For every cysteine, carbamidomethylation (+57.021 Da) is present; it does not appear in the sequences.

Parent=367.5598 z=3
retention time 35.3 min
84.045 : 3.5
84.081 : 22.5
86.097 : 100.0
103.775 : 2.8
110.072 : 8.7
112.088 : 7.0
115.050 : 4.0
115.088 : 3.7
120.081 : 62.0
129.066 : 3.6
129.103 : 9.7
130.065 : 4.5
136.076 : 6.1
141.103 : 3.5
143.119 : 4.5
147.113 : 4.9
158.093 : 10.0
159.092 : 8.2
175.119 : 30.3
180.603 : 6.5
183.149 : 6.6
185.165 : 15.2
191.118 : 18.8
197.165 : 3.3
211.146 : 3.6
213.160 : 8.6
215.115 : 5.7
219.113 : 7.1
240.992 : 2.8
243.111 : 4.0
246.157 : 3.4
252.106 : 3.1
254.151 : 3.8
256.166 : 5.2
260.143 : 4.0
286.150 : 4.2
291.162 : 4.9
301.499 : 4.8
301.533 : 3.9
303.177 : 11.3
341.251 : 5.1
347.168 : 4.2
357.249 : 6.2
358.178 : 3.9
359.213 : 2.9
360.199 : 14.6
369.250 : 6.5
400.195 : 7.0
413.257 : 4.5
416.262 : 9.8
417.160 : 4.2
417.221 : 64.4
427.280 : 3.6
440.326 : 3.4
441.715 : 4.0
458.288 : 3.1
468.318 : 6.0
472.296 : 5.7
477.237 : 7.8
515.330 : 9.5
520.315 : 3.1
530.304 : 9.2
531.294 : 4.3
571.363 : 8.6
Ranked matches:
- MKVLVIGGGAR (99%)
PTMs: none; Formula: C48H89N15O12S; Calculated mass: 1099.6536 Da; Error: +3.6 ppm; Bond coverage: 9 of 10; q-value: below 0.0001; Organism: Streptomyces peucetius; Observed mass: 1099.658 Da; Order not fixed by the main ion series: M1-K2
Annotation:
immonium K-NH3	84.081
immonium L/I	86.097
immonium R-NH3	112.088
int. GG	115.050
int. GA	129.066
y(1)-NH3	158.093
y(1)	175.119
y(4)++	180.603
int. VL-CO	185.165
int. VL	213.160
int. GGGA	243.111
y(2)	246.157
b(2)	260.143
y(3)-NH3	286.150
y(3)	303.177
b(3)	359.213
y(4)	360.199
y(5)-NH3	400.195
y(5)	417.221
int. KVLV	440.326
b(4)	472.296
y(6)	530.304
b(5)	571.363

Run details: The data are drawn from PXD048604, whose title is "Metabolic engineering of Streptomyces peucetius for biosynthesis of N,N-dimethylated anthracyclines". Sample organism: Streptomyces peucetius subsp. caesius. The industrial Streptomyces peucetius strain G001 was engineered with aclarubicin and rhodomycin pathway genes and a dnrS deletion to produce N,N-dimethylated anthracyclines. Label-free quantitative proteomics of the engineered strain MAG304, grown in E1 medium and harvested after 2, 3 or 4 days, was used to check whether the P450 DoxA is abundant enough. The protein sample was treated with trypsin for digestion. Acquired on Q Exactive HF with HCD.